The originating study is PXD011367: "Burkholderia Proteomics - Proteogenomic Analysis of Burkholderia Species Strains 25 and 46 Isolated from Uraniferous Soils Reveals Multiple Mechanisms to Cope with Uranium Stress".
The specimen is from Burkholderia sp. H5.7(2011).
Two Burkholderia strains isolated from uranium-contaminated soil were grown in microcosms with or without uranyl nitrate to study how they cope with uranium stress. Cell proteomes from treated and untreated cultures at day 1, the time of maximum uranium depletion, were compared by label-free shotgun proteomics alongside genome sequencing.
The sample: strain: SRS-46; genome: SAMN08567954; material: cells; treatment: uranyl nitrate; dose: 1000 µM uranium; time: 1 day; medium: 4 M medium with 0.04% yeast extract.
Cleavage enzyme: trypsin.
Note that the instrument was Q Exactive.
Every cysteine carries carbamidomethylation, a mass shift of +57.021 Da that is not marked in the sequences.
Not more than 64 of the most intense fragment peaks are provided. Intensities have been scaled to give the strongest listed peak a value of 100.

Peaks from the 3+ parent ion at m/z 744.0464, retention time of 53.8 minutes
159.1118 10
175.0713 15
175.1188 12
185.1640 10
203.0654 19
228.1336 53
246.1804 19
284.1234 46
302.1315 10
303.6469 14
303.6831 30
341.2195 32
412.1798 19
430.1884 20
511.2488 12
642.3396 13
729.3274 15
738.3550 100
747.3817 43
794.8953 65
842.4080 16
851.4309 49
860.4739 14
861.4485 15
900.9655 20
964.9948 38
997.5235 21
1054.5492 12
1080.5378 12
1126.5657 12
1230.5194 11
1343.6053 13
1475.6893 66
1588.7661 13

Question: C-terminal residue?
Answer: K, lysine.

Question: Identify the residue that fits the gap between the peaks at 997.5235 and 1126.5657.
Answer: Between the peaks lies a gap of 129.0422, matching glutamate (E), for which the residue mass is 129.0426.

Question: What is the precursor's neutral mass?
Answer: The expression (m/z − 1.00728) × 3 evaluates to 2229.117 Da.

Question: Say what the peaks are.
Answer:
246.1804  y2 +VK
747.3817  y7
860.4739  y8 +I
997.5235  y9 +H
1126.5657  y10 +E
1475.6893  y13 +GEY
738.3550  y13^2
1588.7661  y14 +L
794.8953  y14^2
851.4309  y15^2 +I
900.9655  y16^2 +V
964.9948  y18^2 +GA
203.0654  b2 +DS
302.1315  b3 +V
430.1884  b5 +GA
642.3396  b7 +VI
284.1234  b3-H2O
412.1798  b5-H2O
511.2488  b6-H2O
175.0713  a2
228.1336  int VGA

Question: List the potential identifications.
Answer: DSVGAVILGEYEHISEGDIVK (0.99)

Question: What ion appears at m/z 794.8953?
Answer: For m/z 794.8953, the assignment is y14^2: the last 14 residues (LGEYEHISEGDIVK), charge 2+.

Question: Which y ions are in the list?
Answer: y2, y7, y8, y9, y10, y13, y14, y15, y16 and y18.